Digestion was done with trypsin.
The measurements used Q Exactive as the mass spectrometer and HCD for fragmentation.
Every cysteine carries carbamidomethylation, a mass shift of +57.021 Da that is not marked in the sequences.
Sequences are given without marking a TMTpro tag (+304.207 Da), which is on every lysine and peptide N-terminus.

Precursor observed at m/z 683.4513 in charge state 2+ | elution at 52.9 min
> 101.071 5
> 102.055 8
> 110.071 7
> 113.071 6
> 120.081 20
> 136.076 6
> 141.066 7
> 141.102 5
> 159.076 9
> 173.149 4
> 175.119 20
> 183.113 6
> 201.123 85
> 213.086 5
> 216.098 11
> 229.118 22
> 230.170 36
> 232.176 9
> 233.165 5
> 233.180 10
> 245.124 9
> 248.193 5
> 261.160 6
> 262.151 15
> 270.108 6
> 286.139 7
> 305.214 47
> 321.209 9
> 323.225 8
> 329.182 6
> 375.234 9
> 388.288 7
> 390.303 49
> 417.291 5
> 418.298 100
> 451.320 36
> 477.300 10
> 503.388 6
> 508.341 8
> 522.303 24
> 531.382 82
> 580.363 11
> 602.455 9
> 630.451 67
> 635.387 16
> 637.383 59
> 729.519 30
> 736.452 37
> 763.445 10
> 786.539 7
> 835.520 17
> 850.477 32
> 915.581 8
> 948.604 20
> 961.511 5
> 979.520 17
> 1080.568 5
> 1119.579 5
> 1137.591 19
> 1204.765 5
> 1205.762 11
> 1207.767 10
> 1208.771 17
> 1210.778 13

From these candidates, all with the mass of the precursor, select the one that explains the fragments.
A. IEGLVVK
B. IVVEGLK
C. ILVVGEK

Answer: C, ILVVGEK. The b and y ions that match come to 4 for A, 4 for B and 12 for C.

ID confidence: 99%
Interpreted peaks: 418.30 (b1); 531.38 (b2); 630.45 (b3); 637.38 (y3); 390.30 (a1); 305.21 (cleaved tag); 736.45 (y4); 451.32 (y1); 729.52 (b4); 948.60 (y6); 835.52 (y5); 580.36 (y2); 602.46 (a3); 102.06 (Imm-E); 915.58 (b6); 286.14 (internal-VGE); 786.54 (b5); 503.39 (a2)